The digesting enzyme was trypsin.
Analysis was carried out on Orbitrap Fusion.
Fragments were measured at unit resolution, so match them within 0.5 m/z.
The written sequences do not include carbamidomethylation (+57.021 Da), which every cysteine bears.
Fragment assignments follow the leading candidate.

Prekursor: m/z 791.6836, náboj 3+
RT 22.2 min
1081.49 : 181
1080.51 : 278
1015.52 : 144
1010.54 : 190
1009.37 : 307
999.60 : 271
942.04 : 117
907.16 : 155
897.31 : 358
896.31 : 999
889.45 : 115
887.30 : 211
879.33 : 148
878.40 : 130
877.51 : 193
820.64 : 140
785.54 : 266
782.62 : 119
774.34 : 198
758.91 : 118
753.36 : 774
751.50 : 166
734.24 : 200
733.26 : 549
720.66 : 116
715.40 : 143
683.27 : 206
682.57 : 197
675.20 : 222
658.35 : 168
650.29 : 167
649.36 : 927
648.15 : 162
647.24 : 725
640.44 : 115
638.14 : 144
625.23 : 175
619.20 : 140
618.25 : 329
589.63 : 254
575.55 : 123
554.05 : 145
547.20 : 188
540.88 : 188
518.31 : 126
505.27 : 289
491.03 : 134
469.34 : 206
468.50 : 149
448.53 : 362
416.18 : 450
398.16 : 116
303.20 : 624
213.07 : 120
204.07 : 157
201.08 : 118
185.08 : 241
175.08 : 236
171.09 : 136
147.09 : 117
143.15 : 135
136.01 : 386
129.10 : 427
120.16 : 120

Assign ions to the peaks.
175.08 is y1; 303.20 is y2; 618.25 is y5; 733.26 is y6; 896.31 is y7; 1009.37 is y8; 505.27 is y8 2+; 1080.51 is y9; 540.88 is y9 2+; 942.04 is y16 2+; 999.60 is y17 2+; 753.36 is y19 3+; 213.07 is b2; 491.03 is b4; 554.05 is b9 2+; 589.63 is b10 2+; 647.24 is b11 2+; 879.33 is y7-NH3; 638.14 is b11-H2O 2+; 185.08 is a2; 820.64 is y14 2+ or b14 2+; 136.01 is imm(Y); 897.31 is y7 13C; 1010.54 is y8 13C; 1081.49 is y9 13C

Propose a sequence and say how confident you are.
1) DPYDKDDEEADAIYDSIDKR [99%]

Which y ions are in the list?
y1, y2, y5, y6, y7, y8, y9, y16, y17 and y19.

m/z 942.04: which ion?
The annotation at m/z 942.04 is y16 2+, which stands for the last 16 residues (KDDEEADAIYDSIDKR), charge 2+.

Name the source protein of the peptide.
Pre-mRNA-processing factor 6 (Prp6, Q9VVU6, Drosophila melanogaster), residues 96 to 115.

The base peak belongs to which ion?
The peak at m/z 896.31 belongs to y7, i.e. the last 7 residues (YDSIDKR), charge 1+.